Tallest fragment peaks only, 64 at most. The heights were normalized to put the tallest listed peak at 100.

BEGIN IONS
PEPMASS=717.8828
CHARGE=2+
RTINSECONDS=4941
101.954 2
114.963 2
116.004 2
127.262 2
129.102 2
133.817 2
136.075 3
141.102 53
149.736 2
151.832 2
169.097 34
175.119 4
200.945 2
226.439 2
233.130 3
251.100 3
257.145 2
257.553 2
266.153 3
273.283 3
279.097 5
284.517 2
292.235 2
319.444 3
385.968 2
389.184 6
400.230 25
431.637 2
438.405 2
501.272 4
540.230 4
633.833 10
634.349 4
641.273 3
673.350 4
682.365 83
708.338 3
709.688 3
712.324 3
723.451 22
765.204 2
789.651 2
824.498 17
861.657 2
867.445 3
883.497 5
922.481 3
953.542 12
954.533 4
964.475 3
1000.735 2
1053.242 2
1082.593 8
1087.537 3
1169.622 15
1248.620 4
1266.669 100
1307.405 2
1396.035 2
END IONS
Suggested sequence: APPSEETPLIPQR - 99%
Modified residues: none
Calculated mass: 1433.7514 Da
Precursor error: -0.3 ppm
Neutral mass: 1433.751 Da
Order not fixed by the main ion series: P8-I10, P11-Q12
Marked peaks: 141.102 is a2, 169.097 is b2, 175.119 is y1, 266.153 is b3, 400.230 is y3, 540.230 is int PPSEE, 633.833 is y11++, 682.365 is y12++, 723.451 is y6, 824.498 is y7, 953.542 is y8, 1082.593 is y9, 1169.622 is y10, 1266.669 is y11

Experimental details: The origin of the sample is Homo sapiens. Enzyme used for proteolysis: trypsin. Method used for fragmentation: HCD.